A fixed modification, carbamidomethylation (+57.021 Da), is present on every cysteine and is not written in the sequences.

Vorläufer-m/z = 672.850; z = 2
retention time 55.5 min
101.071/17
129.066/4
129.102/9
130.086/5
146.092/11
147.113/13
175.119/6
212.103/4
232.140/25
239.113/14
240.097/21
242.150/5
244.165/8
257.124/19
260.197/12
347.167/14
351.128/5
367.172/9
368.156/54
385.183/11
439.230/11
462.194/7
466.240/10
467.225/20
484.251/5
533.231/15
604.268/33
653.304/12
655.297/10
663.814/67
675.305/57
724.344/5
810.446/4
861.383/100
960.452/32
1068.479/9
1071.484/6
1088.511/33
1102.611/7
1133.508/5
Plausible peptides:
#1 QTGTFHGAGIDLK (90%)
Matched intensity: 10%; Bonds covered: 3 of 12; Precursor neutral mass: 1343.685 Da; Residues the ladder does not order: Q1-F5, H6-D11
Assignments: a1+ (101.07), y1-H2O+ (129.10), y1-NH3+ (130.09), y1+ (147.11), b2-H2O+ (212.10), y2+ (260.20), y8+ (810.45), b11-NH3+ (1068.48)
Further peaks fit a co-eluting peptide: QQQVWAAADDGR [z=2] - y1+ (175.12), y2+ (232.14), b2+ (257.12), y3+ (347.17), b3+ (385.18), y4+ (462.19), b4+ (484.25), y5+ (533.23), y6+ (604.27), y7+ (675.31), y8+ (861.38), y9+ (960.45), y10+ (1088.51)

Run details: The proteins had been digested by trypsin. Acquisition: HCD on Orbitrap Exploris 480.